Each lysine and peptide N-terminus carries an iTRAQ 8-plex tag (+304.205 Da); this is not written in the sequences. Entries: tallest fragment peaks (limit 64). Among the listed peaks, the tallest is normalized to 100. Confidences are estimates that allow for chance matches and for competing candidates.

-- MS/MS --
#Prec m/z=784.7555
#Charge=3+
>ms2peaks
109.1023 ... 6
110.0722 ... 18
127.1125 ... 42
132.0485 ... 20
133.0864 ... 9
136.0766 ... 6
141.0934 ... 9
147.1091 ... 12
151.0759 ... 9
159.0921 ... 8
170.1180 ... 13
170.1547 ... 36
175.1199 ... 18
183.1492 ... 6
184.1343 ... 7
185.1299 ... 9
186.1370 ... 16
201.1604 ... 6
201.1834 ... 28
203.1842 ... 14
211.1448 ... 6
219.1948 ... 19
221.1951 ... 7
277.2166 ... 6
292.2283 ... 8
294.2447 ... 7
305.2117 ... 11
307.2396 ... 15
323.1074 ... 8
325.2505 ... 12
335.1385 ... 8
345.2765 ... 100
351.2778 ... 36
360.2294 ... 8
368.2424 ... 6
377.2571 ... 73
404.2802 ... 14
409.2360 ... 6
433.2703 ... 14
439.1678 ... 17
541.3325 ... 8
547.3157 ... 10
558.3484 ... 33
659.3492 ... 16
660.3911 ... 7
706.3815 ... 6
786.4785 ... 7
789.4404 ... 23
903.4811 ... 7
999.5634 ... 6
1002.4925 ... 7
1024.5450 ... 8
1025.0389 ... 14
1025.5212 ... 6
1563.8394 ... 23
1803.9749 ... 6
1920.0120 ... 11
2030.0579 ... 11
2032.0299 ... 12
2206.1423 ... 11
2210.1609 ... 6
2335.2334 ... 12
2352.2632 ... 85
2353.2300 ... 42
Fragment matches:
136.0766,imm. Y
175.1199,y(1)
305.2117,whole tag
433.2703,b(1)
547.3157,b(2)
558.3484,y(4)
660.3911,b(3)
789.4404,b(4)
903.4811,y(14)²⁺
999.5634,b(6)
1563.8394,y(12)
1920.0120,y(15)
2352.2632,prec
Sequence: QNLEPLFEQYIN(deam)NLRR 0.40; else QNLEPLFEQ(deam)YINNLRR 0.30

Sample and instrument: Species: Homo sapiens. The sample: material: wound scraping; clinical group: neuropathic diabetic foot ulcer. The peptides result from digestion with trypsin. Instrument | Q Exactive. Fragment peaks have been charge-reduced to 1+ wherever their charge could be determined.